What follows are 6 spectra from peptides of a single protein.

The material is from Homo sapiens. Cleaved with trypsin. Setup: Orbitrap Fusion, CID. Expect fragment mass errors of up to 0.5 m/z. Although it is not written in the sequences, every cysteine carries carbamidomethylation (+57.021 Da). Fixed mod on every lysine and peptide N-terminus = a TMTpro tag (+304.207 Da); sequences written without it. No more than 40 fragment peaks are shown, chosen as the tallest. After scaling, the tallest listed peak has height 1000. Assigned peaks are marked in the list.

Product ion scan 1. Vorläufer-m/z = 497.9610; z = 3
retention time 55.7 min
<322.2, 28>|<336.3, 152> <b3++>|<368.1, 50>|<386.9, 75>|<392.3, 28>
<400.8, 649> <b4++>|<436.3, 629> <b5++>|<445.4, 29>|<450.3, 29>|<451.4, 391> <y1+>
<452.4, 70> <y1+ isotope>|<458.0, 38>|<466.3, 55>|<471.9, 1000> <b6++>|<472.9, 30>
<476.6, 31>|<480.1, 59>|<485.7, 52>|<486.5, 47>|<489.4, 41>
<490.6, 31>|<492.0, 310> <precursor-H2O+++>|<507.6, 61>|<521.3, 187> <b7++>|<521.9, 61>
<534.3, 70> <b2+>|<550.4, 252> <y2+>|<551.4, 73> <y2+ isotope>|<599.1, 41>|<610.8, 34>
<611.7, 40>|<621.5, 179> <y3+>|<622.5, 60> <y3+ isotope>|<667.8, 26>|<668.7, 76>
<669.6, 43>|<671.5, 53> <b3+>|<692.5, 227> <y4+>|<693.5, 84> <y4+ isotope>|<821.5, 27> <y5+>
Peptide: TQHEAAVK
Estimated probability: 99%

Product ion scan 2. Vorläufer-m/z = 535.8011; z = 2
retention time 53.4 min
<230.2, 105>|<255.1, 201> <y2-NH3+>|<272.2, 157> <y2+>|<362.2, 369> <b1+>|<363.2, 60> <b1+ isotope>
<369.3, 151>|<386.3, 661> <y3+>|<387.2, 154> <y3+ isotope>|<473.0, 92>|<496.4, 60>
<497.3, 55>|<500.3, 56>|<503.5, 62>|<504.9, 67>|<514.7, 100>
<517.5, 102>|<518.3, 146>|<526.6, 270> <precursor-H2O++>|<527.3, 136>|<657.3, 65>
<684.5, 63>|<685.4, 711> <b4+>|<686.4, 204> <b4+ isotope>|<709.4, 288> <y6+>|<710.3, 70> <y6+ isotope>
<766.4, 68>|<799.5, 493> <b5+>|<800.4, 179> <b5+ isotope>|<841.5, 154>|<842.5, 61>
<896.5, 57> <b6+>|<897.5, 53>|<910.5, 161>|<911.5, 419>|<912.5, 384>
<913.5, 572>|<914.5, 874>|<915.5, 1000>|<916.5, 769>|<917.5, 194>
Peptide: GPPENPR
Estimated probability: 95%

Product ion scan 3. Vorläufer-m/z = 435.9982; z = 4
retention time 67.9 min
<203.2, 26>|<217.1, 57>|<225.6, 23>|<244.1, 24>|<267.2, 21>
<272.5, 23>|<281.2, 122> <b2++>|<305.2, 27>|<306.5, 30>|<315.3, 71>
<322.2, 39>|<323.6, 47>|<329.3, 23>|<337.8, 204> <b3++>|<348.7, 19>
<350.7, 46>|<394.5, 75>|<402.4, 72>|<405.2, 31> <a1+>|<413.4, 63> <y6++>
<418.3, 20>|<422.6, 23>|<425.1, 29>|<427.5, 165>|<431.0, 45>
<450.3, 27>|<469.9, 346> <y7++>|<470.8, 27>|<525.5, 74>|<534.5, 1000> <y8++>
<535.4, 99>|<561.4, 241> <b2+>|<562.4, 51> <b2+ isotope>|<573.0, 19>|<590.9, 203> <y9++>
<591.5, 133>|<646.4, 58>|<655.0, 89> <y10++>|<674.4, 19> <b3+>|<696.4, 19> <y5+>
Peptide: QQLELEEVHRR
Estimated probability: 99%

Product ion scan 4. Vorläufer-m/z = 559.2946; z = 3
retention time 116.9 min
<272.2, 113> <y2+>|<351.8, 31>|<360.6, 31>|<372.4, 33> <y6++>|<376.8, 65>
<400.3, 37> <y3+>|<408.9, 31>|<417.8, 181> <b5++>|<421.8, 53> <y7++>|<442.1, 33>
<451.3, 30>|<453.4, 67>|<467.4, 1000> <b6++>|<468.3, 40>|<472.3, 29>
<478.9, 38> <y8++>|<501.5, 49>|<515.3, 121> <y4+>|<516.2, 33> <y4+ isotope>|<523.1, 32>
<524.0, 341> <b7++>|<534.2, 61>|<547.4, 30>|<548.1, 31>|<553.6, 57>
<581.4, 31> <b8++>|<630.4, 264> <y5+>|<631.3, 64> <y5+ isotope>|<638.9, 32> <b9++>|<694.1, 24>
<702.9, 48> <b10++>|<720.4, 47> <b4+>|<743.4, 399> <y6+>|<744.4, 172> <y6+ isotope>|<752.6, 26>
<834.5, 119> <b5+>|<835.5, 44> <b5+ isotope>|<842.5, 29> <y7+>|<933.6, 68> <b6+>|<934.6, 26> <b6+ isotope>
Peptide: GATWNVLDDQPR
Estimated probability: 99%

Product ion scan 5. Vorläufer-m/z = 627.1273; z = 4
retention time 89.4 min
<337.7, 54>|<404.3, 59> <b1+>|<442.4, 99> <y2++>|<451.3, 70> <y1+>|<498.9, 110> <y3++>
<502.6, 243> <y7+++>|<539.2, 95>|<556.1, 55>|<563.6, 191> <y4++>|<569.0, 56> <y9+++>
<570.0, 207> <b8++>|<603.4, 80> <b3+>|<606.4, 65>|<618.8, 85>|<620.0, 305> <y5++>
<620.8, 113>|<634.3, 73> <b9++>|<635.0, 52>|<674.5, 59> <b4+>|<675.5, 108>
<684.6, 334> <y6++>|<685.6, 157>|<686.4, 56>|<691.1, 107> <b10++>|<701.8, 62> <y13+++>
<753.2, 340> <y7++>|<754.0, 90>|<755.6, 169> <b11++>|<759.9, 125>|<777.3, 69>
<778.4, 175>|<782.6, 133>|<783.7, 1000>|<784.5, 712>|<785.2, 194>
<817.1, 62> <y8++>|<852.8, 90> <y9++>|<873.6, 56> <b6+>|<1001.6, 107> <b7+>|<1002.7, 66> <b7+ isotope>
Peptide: VAQAQAQHELEIKK
Estimated probability: 99%

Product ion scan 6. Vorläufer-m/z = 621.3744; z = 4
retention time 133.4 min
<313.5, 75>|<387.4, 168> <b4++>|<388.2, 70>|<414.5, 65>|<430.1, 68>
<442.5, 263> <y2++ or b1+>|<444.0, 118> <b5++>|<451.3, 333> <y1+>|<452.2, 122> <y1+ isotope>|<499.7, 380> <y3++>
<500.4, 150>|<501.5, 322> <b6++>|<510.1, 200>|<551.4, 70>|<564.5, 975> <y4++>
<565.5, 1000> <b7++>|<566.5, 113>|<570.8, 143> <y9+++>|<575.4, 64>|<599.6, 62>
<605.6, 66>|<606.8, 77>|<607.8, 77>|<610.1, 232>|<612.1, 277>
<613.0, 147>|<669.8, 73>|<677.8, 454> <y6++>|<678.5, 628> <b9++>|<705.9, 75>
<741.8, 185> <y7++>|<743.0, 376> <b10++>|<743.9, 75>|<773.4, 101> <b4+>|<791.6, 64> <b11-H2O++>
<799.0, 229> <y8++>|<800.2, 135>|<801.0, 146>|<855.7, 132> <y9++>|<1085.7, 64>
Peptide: HLAFIDQLIEDKK
Estimated probability: 99%

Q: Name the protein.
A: Centrosomal protein of 131 kDa (CEP131, Q9UPN4).

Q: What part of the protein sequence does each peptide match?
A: GATWNVLDDQPR (123-134), GPPENPR (360-366), HLAFIDQLIEDKK (630-642), VAQAQAQHELEIKK (666-679), QQLELEEVHRR (1029-1039), TQHEAAVK (1056-1063).

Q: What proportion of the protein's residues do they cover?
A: Together they cover 65 out of 1083 residues (6%).